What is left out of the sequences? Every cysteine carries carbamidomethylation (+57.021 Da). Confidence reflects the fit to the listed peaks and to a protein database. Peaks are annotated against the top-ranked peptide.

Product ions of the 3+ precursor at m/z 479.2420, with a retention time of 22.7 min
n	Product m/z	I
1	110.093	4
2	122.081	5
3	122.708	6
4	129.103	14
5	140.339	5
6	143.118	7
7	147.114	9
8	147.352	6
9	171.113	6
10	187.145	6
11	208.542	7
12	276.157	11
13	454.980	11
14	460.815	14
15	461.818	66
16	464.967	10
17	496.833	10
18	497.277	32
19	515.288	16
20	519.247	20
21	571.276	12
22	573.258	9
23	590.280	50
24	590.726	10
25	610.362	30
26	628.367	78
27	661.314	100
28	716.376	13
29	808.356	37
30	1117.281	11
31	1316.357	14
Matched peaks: y1+ +K at 147.114 | y2+ +E at 276.157 | y4+ +NE at 519.247 | y5+ +A at 590.280 | y6+ +A at 661.314 | y7+ +M(ox) at 808.356 | b5+ at 515.288 | b6+ +L at 628.367 | y1-H2O+ at 129.103 | y5-NH3+ at 573.258 | b5-H2O+ at 497.277 | b6-H2O+ at 610.362 | internal-AV-CO at 143.118 | internal-AV at 171.113
Best candidate: KAVESLM(ox)AANEEK [0.99]
PTMs: oxidation on M7 | Precursor mass error: +1.2 ppm | Share of listed intensity explained: 67% | Bonds covered: 7 of 12 | Protein match: Liprin-beta-1 (PPFIBP1, Q86W92) | Protein positions: 310-322 | Taxon: Homo sapiens | Observed mass: 1434.704 Da

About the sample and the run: Source species: Homo sapiens. Digestion: trypsin. Precursors were fragmented using HCD.